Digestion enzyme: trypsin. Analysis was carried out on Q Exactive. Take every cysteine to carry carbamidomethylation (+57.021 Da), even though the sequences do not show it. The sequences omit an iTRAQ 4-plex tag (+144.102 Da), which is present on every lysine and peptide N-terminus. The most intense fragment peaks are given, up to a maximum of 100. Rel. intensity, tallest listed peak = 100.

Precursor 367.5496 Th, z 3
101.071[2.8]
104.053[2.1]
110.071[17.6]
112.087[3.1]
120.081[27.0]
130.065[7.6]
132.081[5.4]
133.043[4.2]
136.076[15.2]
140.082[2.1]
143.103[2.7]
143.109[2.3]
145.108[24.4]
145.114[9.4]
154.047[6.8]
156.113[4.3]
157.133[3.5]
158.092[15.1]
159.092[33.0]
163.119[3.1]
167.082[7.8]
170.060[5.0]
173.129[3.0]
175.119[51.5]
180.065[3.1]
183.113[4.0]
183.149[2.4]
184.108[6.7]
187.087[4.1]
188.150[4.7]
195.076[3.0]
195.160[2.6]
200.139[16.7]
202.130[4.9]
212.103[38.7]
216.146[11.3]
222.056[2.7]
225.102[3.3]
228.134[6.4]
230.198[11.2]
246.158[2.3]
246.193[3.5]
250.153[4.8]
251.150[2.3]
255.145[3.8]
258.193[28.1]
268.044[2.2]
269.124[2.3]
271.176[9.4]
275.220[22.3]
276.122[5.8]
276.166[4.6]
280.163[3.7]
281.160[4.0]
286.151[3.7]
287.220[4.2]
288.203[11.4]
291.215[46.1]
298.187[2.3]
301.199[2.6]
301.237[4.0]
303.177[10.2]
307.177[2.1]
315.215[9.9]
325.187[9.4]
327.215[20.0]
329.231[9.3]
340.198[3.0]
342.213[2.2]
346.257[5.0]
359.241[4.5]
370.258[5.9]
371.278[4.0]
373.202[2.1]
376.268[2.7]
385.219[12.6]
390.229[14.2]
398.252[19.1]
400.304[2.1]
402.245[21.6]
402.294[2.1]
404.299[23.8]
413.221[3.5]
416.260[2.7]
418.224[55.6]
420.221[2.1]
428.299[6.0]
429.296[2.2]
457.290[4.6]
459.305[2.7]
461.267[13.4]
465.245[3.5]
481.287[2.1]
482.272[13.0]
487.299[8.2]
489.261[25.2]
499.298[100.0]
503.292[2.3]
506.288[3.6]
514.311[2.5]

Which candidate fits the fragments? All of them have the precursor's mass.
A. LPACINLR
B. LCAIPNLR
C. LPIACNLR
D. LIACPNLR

B

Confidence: high, 99%
Assigned peaks:
- y4, 499.298
- b2, 418.224
- y1, 175.119
- b1, 258.193
- b3, 489.261
- intact tag, 145.108
- y3, 402.245
- y1-NH3, 158.092
- a2, 390.229
- a3, 461.267
- y4-NH3, 482.272
- y3-NH3, 385.219
- y2, 288.203
- a1, 230.198
- y2-NH3, 271.176
- internal-IPN, 325.187
- y4++, 250.153
- imm(C(cam)), 133.043
- imm(R-NH3), 112.087
- y6++, 342.213
- y4-H2O, 481.287